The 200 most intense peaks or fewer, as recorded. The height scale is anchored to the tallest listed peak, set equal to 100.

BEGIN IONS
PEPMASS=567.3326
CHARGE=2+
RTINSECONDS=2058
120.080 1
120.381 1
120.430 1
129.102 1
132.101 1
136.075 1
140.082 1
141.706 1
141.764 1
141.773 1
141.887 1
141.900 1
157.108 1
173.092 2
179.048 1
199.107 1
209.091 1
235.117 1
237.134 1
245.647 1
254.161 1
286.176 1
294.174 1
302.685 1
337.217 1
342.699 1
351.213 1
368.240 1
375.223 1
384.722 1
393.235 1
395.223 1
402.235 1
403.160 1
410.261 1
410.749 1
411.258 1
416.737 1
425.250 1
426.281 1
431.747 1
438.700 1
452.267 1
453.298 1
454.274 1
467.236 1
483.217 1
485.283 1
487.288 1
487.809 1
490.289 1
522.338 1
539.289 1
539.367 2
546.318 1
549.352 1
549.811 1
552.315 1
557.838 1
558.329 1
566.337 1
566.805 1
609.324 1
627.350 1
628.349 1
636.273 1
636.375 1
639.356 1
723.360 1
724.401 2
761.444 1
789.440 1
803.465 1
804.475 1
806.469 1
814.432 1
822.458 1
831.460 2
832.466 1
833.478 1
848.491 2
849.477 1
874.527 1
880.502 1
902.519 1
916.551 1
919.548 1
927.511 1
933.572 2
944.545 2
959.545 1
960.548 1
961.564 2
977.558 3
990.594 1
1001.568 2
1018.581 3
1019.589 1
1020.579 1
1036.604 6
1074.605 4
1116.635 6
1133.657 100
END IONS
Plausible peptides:
* RPRPPPFLGP, probability 0.99
Mods: none; Calculated mass: 1132.6505 Da; Precursor mass error: +0.1 ppm; Bonds covered: 9 of 9; Protein: Probable fibrosin-1 (FBRS, Q9HAH7); Residues: 341-350; Species: Homo sapiens
Matched peaks:
- 173.092: y2
- 286.176: y3
- 627.350: y6
- 724.401: y7
- 880.502: y8
- 977.558: y9
- 254.161: b2
- 410.261: b3
- 302.685: b5++
- 351.213: b6++
- 848.491: b7
- 961.564: b8
- 1018.581: b9
- 237.134: b2-NH3
- 393.235: b3-NH3
- 490.289: b4-NH3
- 294.174: b5-NH3++
- 342.699: b6-NH3++
- 831.460: b7-NH3
- 944.545: b8-NH3
- 1001.568: b9-NH3
- 933.572: a8
- 990.594: a9
- 558.329: precursor-H2O++
- 1133.657: precursor
- 120.080: F immonium
- 628.349: y6 M+1
- 832.466: b7-NH3 M+1
- 1019.589: b9 M+1

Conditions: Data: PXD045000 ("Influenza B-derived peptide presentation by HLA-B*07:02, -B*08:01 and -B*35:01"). The analysed material came from Homo sapiens. Protease treatment was omitted before the peptides were measured. Data acquired on Q Exactive.